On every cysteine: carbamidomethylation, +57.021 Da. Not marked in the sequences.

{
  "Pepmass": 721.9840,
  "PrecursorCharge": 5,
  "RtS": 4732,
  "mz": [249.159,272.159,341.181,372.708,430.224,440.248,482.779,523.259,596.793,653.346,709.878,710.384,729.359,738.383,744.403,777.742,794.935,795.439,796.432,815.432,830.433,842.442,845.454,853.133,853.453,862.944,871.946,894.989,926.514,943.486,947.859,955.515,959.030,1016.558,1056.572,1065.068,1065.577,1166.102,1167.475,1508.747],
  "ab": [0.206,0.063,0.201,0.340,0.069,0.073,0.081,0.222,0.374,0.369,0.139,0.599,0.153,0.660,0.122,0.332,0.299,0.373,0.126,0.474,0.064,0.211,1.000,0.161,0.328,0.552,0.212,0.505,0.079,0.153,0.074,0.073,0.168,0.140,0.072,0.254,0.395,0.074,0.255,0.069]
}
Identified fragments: y15^2+ at 845.454, y13^2+ at 738.383, y19^3+ at 710.384, y16^2+ at 894.989, y22^3+ at 815.432, y19^2+ iso1 at 1065.577, y10^2+ at 596.793, y14^2+ iso1 at 795.439, y11^2+ at 653.346, y7^2+ at 372.708, y21^3+ at 777.742, y14^2+ at 794.935, y19^2+ at 1065.068, y9^2+ at 523.259, int(PDK) at 341.181, y17^2+ at 959.030, y23^3+ at 853.133, y18^2+ at 1016.558, y12^2+ at 709.878, y7 at 744.403, y21^2+ at 1166.102, int(PDKV) at 440.248, y19-NH3^2+ at 1056.572, y8^2+ at 430.224, int(TGL) at 272.159
Top hit: (+42.01)-M(+15.99)TMDKTGLLLLSDPDKVTIGLLFWDGRGEGLR
Posterior probability: 0.55
Close rivals: (+42.01)-MTM(+15.99)DKTGLLLLSDPDKVTIGLLFWDGRGEGLR 0.35
Organism: Homo sapiens
Observed mass: 3604.884 Da

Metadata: The biological material was derived from Homo sapiens. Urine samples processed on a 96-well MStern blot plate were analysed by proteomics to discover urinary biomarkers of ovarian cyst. The sample: material: urine; method: MStern blot, Q Exactive, 75 min gradient, DDA. The digest was prepared with trypsin. Tandem mass spectra were obtained by HCD.